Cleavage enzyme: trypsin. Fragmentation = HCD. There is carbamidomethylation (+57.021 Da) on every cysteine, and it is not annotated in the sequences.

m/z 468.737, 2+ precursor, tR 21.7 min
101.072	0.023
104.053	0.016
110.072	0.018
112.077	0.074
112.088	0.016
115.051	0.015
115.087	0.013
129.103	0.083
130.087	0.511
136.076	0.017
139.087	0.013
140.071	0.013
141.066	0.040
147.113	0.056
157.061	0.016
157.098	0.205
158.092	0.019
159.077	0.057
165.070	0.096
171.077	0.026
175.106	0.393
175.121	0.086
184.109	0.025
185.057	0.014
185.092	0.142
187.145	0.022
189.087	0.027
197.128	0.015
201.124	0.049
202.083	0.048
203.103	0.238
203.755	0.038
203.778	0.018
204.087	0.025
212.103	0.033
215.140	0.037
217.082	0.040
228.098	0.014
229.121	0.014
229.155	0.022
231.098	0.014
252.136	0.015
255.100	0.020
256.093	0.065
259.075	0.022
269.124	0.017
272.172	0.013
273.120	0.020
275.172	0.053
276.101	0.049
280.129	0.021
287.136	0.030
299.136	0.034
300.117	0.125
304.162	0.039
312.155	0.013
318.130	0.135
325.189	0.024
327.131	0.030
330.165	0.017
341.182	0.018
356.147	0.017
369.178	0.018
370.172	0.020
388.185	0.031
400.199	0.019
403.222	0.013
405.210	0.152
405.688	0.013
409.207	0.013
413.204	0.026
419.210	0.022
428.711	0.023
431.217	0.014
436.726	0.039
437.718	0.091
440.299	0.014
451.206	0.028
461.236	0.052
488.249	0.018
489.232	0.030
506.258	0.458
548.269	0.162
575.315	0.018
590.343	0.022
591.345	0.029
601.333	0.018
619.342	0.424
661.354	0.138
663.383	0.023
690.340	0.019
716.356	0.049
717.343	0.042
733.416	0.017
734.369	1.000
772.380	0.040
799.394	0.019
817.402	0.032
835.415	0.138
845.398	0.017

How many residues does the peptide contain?
8 residues long.

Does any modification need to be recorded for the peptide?
No, none to report.

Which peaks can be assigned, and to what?
175.121 y1 +R, 304.162 y2 +E, 405.210 y3 +T, 506.258 y4 +T, 619.342 y5 +L, 734.369 y6 +D, 835.415 y7 +T, 203.103 b2 +TT, 318.130 b3 +D, 431.217 b4 +L, 158.092 y1-NH3, 287.136 y2-NH3, 388.185 y3-NH3, 488.249 y4-H2O, 489.232 y4-NH3, 601.333 y5-H2O, 716.356 y6-H2O, 717.343 y6-NH3, 817.402 y7-H2O, 409.207 y7-H2O^2+, 185.092 b2-H2O, 300.117 b3-H2O, 413.204 b4-H2O, 175.106 a2, 403.222 a4, 187.145 LT-CO internal, 189.087 TD-CO internal, 197.128 LT-H2O internal, 201.124 DL-CO internal, 215.140 LT internal, 217.082 TD internal, 229.121 DL internal, 231.098 TE internal, 312.155 TDL-H2O internal, 330.165 TDL internal, 112.088 imm. R-NH3

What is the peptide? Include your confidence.
1. TTDLTTER [secure]